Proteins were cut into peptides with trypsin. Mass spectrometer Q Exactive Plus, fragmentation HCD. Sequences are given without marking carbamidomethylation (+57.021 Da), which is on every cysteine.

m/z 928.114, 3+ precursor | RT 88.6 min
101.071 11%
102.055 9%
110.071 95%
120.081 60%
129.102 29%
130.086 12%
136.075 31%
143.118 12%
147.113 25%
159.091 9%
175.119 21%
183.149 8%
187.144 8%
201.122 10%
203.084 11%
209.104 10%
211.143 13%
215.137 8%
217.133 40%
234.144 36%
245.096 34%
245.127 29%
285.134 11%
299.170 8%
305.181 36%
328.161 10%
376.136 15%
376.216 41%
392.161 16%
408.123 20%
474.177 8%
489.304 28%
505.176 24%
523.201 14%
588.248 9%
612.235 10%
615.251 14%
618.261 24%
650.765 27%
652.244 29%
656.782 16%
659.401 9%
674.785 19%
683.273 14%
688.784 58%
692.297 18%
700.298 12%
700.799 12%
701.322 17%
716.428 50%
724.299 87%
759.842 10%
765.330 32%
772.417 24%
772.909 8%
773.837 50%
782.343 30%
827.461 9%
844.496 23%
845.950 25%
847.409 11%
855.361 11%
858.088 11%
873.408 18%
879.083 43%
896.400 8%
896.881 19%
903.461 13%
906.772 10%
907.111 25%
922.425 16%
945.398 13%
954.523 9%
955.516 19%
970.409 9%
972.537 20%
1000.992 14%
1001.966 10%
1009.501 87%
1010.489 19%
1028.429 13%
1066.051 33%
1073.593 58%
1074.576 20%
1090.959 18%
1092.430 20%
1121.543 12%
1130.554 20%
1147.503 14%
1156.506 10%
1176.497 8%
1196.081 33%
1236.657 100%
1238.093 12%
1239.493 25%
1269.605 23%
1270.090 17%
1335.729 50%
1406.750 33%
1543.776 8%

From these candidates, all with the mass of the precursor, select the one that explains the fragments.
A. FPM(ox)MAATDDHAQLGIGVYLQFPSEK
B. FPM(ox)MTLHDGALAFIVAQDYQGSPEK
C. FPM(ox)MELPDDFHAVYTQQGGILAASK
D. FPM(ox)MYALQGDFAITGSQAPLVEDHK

FPM(ox)MELPDDFHAVYTQQGGILAASK, option C. The counts of b and y ions that match are 7 for A, 7 for B, 34 for C and 7 for D.

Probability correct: 95%
Marked peaks: [(147.113, "y1"), (234.144, "y2"), (305.181, "y3"), (376.216, "y4"), (489.304, "y5"), (659.401, "y7"), (716.428, "y8"), (844.496, "y9"), (972.537, "y10"), (1073.593, "y11"), (1236.657, "y12"), (1335.729, "y13"), (1406.750, "y14"), (772.417, "y15++"), (845.950, "y16++"), (903.461, "y17++"), (1009.501, "y19++"), (1066.051, "y20++"), (1130.554, "y21++"), (1196.081, "y22++"), (1269.605, "y23++"), (879.083, "y24+++"), (245.127, "b2"), (392.161, "b3"), (523.201, "b4"), (652.244, "b5"), (765.330, "b6"), (1092.430, "b9"), (1239.493, "b10"), (688.784, "b11++"), (724.299, "b12++"), (773.837, "b13++"), (855.361, "b14++"), (1090.959, "b19++"), (1147.503, "b20++"), (129.102, "y1-H2O"), (130.086, "y1-NH3"), (827.461, "y9-NH3"), (954.523, "y10-H2O"), (955.516, "y10-NH3"), (1000.992, "y19-NH3++"), (1121.543, "y21-H2O++"), (588.248, "b5-CH4SO"), (1028.429, "b9-CH4SO"), (896.881, "b15-H2O++"), (217.133, "a2"), (906.772, "parent-CH4SO+++"), (922.425, "parent-NH3+++"), (183.149, "LP-CO internal"), (209.104, "HA internal"), (211.143, "LP internal"), (245.096, "PM(ox) internal"), (285.134, "FH internal"), (376.136, "PM(ox)M internal"), (408.123, "M(ox)ME internal"), (505.176, "PM(ox)ME internal"), (612.235, "PDDFH internal"), (618.261, "PM(ox)MEL internal"), (683.273, "PDDFHA internal"), (101.071, "imm Q"), (102.055, "imm E"), (110.071, "imm H"), (120.081, "imm F"), (136.075, "imm Y"), (907.111, "parent-CH4SO+++ isotope")]